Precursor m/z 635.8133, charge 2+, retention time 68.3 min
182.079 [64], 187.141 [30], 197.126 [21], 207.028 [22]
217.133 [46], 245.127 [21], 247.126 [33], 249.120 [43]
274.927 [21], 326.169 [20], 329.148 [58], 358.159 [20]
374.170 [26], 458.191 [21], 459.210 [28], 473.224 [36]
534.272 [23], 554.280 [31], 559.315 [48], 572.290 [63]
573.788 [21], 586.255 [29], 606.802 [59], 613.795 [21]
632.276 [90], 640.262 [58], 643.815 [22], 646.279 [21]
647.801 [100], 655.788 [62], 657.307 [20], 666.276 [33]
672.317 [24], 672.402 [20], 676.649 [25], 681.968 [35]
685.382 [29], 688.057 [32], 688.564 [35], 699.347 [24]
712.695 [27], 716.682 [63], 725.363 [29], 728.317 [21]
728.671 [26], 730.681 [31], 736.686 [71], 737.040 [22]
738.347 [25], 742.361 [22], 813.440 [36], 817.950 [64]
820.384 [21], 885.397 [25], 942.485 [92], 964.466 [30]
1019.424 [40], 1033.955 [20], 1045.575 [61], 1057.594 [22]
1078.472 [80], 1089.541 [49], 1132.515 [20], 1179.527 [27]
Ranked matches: {"LTEEVLQEFY": "confident"}
Formula: C59H87N11O20; Precursor error: -0.7 ppm; Matched intensity: 28%; Cleavages seen: 6 of 9; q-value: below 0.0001; Species: Cuniculiplasma divulgatum; Stretches of unproven order: L1-E4
Fragment matches: 182.079 is y1, 187.141 is a2, 197.126 is b2-H2O, 326.169 is b3-H2O, 329.148 is y2, 358.159 is internal-EEV, 458.191 is y3, 459.210 is internal-TEEV, 473.224 is b4, 554.280 is b5-H2O, 572.290 is b5, 586.255 is y4, 685.382 is b6, 699.347 is y5, 813.440 is b7, 942.485 is b8, 1089.541 is b9

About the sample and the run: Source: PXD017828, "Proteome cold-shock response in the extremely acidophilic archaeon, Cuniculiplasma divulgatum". Sample organism: Cuniculiplasma divulgatum. Experimental condition: strain: S5 (JCM 30642T); material: cells; medium: modified DSMZ medium 88. Enzyme: trypsin.